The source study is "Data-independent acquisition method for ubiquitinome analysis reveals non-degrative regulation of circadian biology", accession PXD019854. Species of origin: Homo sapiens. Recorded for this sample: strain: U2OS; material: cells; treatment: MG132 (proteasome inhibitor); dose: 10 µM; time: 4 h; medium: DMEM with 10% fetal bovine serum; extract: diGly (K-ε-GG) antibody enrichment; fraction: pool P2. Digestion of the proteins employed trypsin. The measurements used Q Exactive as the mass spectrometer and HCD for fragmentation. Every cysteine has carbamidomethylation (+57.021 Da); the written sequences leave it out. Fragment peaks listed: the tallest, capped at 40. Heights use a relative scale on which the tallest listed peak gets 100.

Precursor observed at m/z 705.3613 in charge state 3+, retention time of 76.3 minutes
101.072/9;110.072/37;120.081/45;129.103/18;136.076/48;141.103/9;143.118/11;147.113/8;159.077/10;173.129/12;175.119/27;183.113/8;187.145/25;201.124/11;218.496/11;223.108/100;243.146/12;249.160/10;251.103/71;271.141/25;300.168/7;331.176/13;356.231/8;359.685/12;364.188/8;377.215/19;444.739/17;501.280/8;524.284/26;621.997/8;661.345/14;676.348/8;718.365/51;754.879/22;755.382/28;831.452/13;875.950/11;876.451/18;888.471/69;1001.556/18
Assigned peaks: 110.072 [immonium H], 120.081 [immonium F], 136.076 [immonium Y], 159.077 [internal GT], 175.119 [y1], 223.108 [a2], 251.103 [b2], 300.168 [internal K[GG]G], 331.176 [y5^2], 356.231 [internal IK[GG]], 359.685 [y6^2], 364.188 [b3], 377.215 [y3], 444.739 [y8^2], 501.280 [y9^2], 524.284 [y4], 621.997 [y16^3], 661.345 [y5], 676.348 [y17^3], 718.365 [y6], 754.879 [y14^2], 755.382 [y14^2 isotope], 831.452 [y7], 875.950 [y15^2], 876.451 [y15^2 isotope], 888.471 [y8], 1001.556 [y9]
Possible identities:
#1 SYIK[GG]GTSDFLGLGHFTTR, probability 99%
Modifications: a diglycine remnant of ubiquitin on K4
Elemental formula: C95H144N26O29
Calculated monoisotopic mass: 2113.0593 Da
Precursor mass error: +1.3 ppm
Cleavages seen: 12 of 17
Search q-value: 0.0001
Source protein: Lactase-like protein (LCTL, Q6UWM7)
Location: 330-347
Protein's organism: Homo sapiens
Residues whose order the peaks leave open: G5-F9